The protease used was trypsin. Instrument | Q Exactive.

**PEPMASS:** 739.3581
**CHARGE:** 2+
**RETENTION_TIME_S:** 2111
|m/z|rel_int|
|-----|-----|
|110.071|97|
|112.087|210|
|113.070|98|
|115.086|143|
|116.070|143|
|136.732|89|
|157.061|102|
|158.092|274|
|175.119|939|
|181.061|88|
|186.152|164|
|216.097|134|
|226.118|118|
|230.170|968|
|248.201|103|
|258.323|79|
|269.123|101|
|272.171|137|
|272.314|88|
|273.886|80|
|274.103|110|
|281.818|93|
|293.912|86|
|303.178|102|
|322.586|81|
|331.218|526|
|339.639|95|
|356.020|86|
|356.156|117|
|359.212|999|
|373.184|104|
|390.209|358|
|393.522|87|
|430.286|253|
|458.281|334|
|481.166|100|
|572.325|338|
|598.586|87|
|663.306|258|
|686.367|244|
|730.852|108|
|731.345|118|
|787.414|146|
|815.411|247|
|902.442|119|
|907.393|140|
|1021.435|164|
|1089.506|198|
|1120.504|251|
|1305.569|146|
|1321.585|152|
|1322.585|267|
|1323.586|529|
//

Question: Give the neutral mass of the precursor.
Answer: 1476.702 Da, calculated as (m/z − 1.00728) × 2.

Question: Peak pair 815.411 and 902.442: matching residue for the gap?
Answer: The gap amounts to 87.031; the matching residue is serine (S) at residue mass 87.032.

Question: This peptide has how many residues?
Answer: The peptide has 11 residues.

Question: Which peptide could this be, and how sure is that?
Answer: (+229.16)-EVNNESGESQR
Assignment confidence: 0.99

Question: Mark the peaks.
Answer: y1 at 175.119, y2 at 303.178, y3 at 390.209, y6 at 663.306, b1 at 359.212, b2 at 458.281, b3 at 572.325, b4 at 686.367, b5 at 815.411, b6 at 902.442, y1-NH3 at 158.092, y3-NH3 at 373.184, a1 at 331.218, a2 at 430.286, a5 at 787.414, internal SQ at 216.097, internal ESG at 274.103, immonium R-NH3 at 112.087, intact tag at 230.170

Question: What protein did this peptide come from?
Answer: Cell death regulator Aven (AVEN, Q9NQS1), residues 127 to 137.

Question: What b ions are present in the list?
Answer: b1, b2, b3, b4, b5 and b6.